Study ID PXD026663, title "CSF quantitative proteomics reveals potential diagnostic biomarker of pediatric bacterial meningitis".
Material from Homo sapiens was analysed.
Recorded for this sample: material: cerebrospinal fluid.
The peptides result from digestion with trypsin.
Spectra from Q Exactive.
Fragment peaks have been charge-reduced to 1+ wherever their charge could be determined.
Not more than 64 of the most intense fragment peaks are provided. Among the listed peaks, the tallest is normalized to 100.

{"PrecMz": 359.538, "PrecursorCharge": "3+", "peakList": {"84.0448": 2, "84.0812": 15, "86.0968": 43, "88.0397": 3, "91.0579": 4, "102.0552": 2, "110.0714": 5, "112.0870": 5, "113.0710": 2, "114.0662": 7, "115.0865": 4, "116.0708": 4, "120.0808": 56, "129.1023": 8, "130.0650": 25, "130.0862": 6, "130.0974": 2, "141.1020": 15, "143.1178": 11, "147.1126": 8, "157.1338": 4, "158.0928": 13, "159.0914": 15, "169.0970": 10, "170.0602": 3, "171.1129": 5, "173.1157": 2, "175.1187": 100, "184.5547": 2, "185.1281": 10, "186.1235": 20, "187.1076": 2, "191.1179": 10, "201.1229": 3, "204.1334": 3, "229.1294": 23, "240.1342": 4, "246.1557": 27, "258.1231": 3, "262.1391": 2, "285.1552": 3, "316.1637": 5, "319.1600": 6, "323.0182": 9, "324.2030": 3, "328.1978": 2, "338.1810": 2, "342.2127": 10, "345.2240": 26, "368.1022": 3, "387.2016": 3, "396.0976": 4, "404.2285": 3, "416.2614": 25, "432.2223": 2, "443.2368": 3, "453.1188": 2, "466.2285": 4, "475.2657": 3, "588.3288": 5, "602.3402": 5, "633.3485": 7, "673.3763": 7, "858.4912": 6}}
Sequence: [Carbamidomethyl]-AFKAWAVAR
Confidence in the match: 0.45
Other contenders: AFK[Carbamidomethyl]AWAVAR (0.40)
Positional isomers that this scan does not fully resolve.
Organism: Homo sapiens; Measured neutral mass: 1075.592 Da
Fragment ions (top candidate): 175.12 is y1, 120.08 is immonium F, 246.16 is y2, 345.22 is y3, 416.26 is y4, 229.13 is y2-NH3, 84.08 is immonium K-NH3, 159.09 is immonium W, 158.09 is y1-NH3, 143.12 is AV-CO internal, 673.38 is y6, 171.11 is AV internal, 112.09 is immonium R-NH3, 602.34 is y5, 387.20 is b3-NH3, 404.23 is b3, 443.24 is b8-NH3++, 258.12 is b2-H2O, 475.27 is b4, 328.20 is y3-NH3, 173.12 is y3++